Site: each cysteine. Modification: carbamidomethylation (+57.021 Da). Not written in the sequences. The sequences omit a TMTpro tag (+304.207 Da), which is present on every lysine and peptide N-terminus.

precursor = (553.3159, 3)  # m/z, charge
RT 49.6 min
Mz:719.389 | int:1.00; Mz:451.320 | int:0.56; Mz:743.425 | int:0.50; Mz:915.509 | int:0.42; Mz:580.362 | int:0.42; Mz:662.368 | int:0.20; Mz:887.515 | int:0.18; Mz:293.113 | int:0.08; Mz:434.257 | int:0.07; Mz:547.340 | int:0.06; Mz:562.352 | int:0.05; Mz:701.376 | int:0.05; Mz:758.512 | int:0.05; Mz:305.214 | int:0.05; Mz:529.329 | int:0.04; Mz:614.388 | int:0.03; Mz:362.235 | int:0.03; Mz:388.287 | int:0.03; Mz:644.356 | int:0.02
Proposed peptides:
  ELDGPVYEK: 99%
Mods: only the fixed ones
Monoisotopic mass: 1656.9220 Da
Precursor error: +2.3 ppm
Explained intensity: 96%
Organism: Homo sapiens
Precursor neutral mass: 1656.926 Da
Residues the ladder does not order: P5-V6
Peaks accounted for: 293.113 -> int(YE), 305.214 -> cleaved tag, 434.257 -> b1, 451.320 -> y1, 529.329 -> b2-18, 547.340 -> b2, 562.352 -> y2-18, 580.362 -> y2, 644.356 -> b3-18, 662.368 -> b3, 701.376 -> b4-18, 719.389 -> b4, 743.425 -> y3, 887.515 -> a6, 915.509 -> b6

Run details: The sample under study is from Homo sapiens. Sample conditions: run type: fraction series; extract: whole proteome (no phospho-enrichment); tmt channels: vehicle (DMSO) or ALK inhibitor (AL1), monoculture or coculture with fibroblasts, 4 replicates each; fraction: 09. Protease: trypsin. Note that the instrument was Q Exactive.